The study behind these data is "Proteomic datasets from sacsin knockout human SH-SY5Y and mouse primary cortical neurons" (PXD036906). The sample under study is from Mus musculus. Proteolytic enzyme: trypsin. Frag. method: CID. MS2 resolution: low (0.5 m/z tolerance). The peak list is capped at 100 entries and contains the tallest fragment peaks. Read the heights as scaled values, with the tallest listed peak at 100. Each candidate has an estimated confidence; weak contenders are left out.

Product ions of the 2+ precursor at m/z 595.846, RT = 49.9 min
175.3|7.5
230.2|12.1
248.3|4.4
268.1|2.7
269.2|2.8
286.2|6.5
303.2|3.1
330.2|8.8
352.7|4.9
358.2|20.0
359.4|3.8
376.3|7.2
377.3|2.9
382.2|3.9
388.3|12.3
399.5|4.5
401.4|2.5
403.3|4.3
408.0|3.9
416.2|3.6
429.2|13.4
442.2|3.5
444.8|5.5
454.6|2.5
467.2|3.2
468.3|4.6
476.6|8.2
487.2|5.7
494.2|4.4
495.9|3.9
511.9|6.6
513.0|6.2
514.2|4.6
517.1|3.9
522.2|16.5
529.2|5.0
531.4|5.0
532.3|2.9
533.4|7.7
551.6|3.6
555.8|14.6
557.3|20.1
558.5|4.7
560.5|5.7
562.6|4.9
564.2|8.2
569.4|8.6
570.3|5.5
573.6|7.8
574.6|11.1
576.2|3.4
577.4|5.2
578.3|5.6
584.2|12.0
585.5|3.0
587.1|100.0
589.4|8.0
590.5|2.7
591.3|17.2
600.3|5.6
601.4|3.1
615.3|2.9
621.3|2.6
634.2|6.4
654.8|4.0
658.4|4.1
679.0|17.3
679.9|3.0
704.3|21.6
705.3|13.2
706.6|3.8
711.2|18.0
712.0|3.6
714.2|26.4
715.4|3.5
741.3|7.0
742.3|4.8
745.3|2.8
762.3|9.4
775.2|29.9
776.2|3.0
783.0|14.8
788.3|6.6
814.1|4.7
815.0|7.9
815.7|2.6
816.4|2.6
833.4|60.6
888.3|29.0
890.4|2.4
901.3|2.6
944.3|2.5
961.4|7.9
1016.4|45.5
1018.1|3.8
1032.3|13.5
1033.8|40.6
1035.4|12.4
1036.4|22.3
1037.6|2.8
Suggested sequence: [+229.1629]-QAQFALQR (prob. 99%)
Chemical formula: C50[13C]4H88N15[15N]O14
Organism: Mus musculus
Matched peaks: 303.2: y2 | 330.2: a1 | 358.2: b1 | 359.4: b1 M+1 | 416.2: y3 | 429.2: b2 | 487.2: y4 | 529.2: a3 | 557.3: b3 | 587.1: prec-H2O(2+) | 634.2: y5 | 704.3: b4 | 745.3: y6-NH3 | 762.3: y6 | 775.2: b5 | 776.2: b5 M+1 | 833.4: y7 | 888.3: b6 | 1016.4: b7